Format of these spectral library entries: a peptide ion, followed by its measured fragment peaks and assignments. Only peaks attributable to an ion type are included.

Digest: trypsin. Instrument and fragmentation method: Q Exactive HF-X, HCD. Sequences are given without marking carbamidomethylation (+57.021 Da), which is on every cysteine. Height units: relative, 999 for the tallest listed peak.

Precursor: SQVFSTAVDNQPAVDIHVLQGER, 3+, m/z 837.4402
(120.083;139)[imm(F)] (175.122;78)[y1] (216.101;999)[b2] (242.154;73)[internal LQ] (297.160;51)[b3-H2O] (315.171;441)[b3] (361.188;64)[y3] (489.250;70)[y4]
(602.335;126)[y5] (667.376;210)[y12(2+)] (701.405;76)[y6] (722.896;67)[y13-NH3(2+)] (788.427;85)[y14(2+)] (820.428;54)[b8] (845.941;134)[y15(2+)] (895.476;152)[y16(2+)]
(930.997;94)[y17(2+)] (951.552;107)[y8] (981.520;102)[y18(2+)] (1025.039;136)[y19(2+)] (1066.581;128)[y9] (1098.570;144)[y20(2+)] (1148.106;54)[y21(2+)] (1165.653;51)[y10]
(1333.740;398)[y12]
Probability correct: 99%

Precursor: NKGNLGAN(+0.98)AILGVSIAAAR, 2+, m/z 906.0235
(175.122;263)[y1] (225.139;77)[b2-H2O] (226.122;373)[b2-NH3] (243.149;361)[b2] (246.160;78)[y2] (282.160;85)[b3-H2O] (285.160;107)[internal GNL] (300.171;198)[b3]
(317.197;114)[y3] (388.235;187)[y4] (397.189;201)[b4-NH3] (414.215;251)[b4] (499.307;135)[a5] (510.275;221)[b5-NH3] (527.301;454)[b5] (584.323;122)[b6]
(588.355;384)[y6] (638.340;128)[b7-NH3] (655.362;393)[b7] (744.447;500)[y8] (770.391;509)[b8] (841.423;151)[b9] (849.008;232)[y18(2+)] (857.534;557)[y9]
(897.016;393)[p-H2O(2+)] (897.514;784)[p-NH3(2+)] (954.517;142)[b10] (970.620;451)[y10] (1041.657;999)[y11] (1067.607;101)[b11] (1156.685;844)[y12] (1223.700;99)[b13]
(1227.727;243)[y13] (1284.748;996)[y14] (1397.838;256)[y15] (1568.902;476)[y17]
Probability correct: 99%